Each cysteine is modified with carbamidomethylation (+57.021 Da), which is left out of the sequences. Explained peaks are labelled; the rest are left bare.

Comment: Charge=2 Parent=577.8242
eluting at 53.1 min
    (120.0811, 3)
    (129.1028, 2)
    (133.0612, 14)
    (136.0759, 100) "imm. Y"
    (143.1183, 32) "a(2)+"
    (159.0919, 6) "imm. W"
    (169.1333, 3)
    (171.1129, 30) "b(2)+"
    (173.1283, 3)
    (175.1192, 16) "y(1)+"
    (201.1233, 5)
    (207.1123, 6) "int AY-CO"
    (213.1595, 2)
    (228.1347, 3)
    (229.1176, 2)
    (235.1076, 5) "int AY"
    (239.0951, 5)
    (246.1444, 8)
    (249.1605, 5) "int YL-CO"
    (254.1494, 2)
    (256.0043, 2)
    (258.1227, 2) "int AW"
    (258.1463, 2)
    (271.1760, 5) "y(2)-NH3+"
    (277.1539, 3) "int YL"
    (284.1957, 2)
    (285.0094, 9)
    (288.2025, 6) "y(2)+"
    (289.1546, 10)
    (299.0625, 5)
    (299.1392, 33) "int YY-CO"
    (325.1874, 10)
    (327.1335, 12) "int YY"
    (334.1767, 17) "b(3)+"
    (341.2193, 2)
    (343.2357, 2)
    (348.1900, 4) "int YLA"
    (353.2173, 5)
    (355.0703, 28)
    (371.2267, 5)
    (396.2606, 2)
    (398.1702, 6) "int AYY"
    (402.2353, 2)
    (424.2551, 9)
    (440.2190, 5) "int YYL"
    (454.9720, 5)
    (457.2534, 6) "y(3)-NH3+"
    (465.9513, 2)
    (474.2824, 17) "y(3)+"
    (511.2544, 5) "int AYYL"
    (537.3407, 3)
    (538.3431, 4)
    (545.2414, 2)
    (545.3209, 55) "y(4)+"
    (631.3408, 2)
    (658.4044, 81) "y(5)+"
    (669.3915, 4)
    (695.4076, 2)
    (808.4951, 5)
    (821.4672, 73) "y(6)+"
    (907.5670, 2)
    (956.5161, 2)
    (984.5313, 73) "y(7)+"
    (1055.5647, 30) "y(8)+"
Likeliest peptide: VAYYLAWIR [confident]
Elemental formula: C58H83N13O12
Matched intensity: 78%
Cleavages seen: 8 of 8
Taxon: Homo sapiens
Neutral mass: 1153.634 Da
Stretches of unproven order: none

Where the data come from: Sample species: Homo sapiens. Fragmentation type: HCD.